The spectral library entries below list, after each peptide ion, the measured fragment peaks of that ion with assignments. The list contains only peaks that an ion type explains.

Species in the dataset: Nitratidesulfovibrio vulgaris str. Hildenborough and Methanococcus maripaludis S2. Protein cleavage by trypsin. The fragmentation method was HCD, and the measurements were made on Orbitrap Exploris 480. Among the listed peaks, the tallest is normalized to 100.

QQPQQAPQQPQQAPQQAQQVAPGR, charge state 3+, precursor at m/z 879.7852
226.120 : 44 "internal-QP"; 240.098 : 9 "b2-NH3"; 257.126 : 22 "b2"; 329.195 : 94 "y3"; 337.152 : 10 "b3-NH3";
354.179 : 86 "b3"; 400.232 : 64 "y4"; 425.216 : 67 "internal-PQQA"; 482.237 : 11 "b4"; 499.302 : 16 "y5";
553.276 : 13 "internal-PQQAQ"; 590.318 : 35 "y11^2"; 593.273 : 15 "b5-NH3"; 610.298 : 15 "b5"; 627.360 : 14 "y6";
663.325 : 17 "b6-H2O"; 664.310 : 40 "b6-NH3"; 681.335 : 58 "b6"; 707.352 : 12 "internal-PQQPQQ"; 755.418 : 15 "y7";
761.363 : 10 "b7-NH3"; 778.388 : 39 "b7"; 802.424 : 19 "y15^2"; 802.924 : 32 "y15^2 M+1"; 826.457 : 16 "y8";
906.449 : 10 "b8"; 954.515 : 13 "y9"; 1017.485 : 16 "b9-NH3"; 1034.506 : 35 "b9"; 1179.628 : 100 "y11";
1250.666 : 19 "y12"; 1251.667 : 20 "y12 M+1"
Match confidence: near certain, 99%

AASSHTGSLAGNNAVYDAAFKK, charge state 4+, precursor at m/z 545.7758
115.087 : 58 "a2"; 129.102 : 15 "y1-H2O"; 136.076 : 20 "imm. Y"; 143.082 : 29 "b2"; 147.113 : 7 "y1";
275.209 : 8 "y2"; 421.725 : 14 "y7^2"; 493.310 : 7 "y4"; 564.356 : 20 "y5"; 575.768 : 8 "b13-H2O^2";
584.772 : 21 "b13^2"; 620.287 : 8 "b14^2"; 649.333 : 16 "y12^2"; 679.379 : 30 "y6"; 681.290 : 15 "b8-H2O";
684.850 : 13 "y13^2"; 685.348 : 14 "y13^2 M+1"; 699.307 : 21 "b8"; 794.375 : 8 "b9-H2O"; 812.394 : 16 "b9";
842.442 : 100 "y7"; 883.429 : 7 "b10"; 941.509 : 52 "y8"; 1012.546 : 15 "y9"
Match confidence: near certain, 99%

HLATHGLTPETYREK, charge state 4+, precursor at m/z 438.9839
101.108 : 7 "imm. K"; 110.072 : 78 "imm. H"; 129.103 : 100 "y1-H2O"; 130.087 : 7 "y1-NH3"; 136.076 : 8 "imm. Y";
147.113 : 10 "y1"; 251.149 : 7 "b2"; 309.163 : 13 "b6^2"; 348.689 : 6 "y5^2"; 365.706 : 10 "b7^2";
407.221 : 19 "b8-H2O^2"; 416.228 : 28 "b8^2"; 434.480 : 8 "p-H2O^4"; 461.735 : 19 "y7^2"; 595.323 : 12 "y4";
597.318 : 7 "y10^2"; 696.372 : 17 "y5"; 739.377 : 39 "b13^2"; 825.415 : 6 "y6"; 922.465 : 9 "y7"
Match confidence: near certain, 99%